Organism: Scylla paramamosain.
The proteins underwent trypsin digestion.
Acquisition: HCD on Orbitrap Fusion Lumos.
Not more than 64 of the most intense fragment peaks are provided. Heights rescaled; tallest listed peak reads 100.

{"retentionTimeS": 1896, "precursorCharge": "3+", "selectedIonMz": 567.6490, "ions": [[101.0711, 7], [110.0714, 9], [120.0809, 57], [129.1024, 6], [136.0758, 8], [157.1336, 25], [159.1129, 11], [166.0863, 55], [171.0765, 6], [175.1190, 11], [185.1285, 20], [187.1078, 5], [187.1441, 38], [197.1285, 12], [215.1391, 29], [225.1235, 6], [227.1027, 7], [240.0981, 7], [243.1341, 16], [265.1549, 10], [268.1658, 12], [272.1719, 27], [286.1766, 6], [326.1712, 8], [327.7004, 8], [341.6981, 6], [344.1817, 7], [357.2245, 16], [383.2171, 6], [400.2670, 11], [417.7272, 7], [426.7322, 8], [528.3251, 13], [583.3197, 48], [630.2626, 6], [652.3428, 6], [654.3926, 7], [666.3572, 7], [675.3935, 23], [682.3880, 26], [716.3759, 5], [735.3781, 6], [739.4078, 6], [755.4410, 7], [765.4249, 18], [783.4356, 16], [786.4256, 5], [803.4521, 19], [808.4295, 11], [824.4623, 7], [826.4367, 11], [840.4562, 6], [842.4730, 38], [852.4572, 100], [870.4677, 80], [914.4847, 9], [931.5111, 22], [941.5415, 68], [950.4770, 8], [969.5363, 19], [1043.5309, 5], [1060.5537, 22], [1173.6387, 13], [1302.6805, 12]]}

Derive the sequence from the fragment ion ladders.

The precursor sits at m/z 567.6490 with charge 3+, so the neutral mass is 1699.925 Da.

Here is the y series, read from the C-terminus and starting from water plus a proton (19.018):
y1 175.1190: +156.1012 = R
y2 272.1719: +97.0529 = P
y3 400.2670: +128.0951 = K
y4 528.3251: +128.0581 = Q
y5 675.3935: +147.0684 = F
y6 803.4521: +128.0586 = Q
y7 931.5111: +128.0590 = Q
y8 1060.5537: +129.0426 = E
y9 1173.6387: +113.0850 = L/I
y10 1302.6805: +129.0418 = E
Last y -> MH+ (whole peptide): 398.25 = residues not identified by this step

b ions, from the N-terminus, starting at a proton (1.007):
b2 185.1285: +184.1212 = a gap that could be A + L/I
b3 286.1766: +101.0481 = T

b 286.1766 plus y 1302.6805 differs from the neutral mass plus two protons by 113.08 = L/I

These steps get as far as (184.1212 Da)TLELEQQFQKPR, leaving the gaps open. L stands for leucine or isoleucine, which have the same mass.

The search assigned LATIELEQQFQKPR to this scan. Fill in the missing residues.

184.1212 Da is LA, whose residues add up to 184.121.
Calculated mass 1699.926 Da; observed 1699.925 Da.

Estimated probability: 99%
Matched peaks: 120.0809 [F immonium] | 272.1719 [y2] | 157.1336 [a2] | 675.3935 [y5] | 931.5111 [y7] | 1060.5537 [y8] | 185.1285 [b2] | 803.4521 [y6] | 1173.6387 [y9] | 528.3251 [y4] | 1302.6805 [y10] | 268.1658 [b3-H2O] | 175.1190 [y1] | 400.2670 [y3] | 914.4847 [y7-NH3] | 326.1712 [TIE-H2O internal] | 101.0711 [Q immonium] | 344.1817 [TIE internal] | 286.1766 [b3] | 786.4256 [y6-NH3] | 1043.5309 [y8-NH3]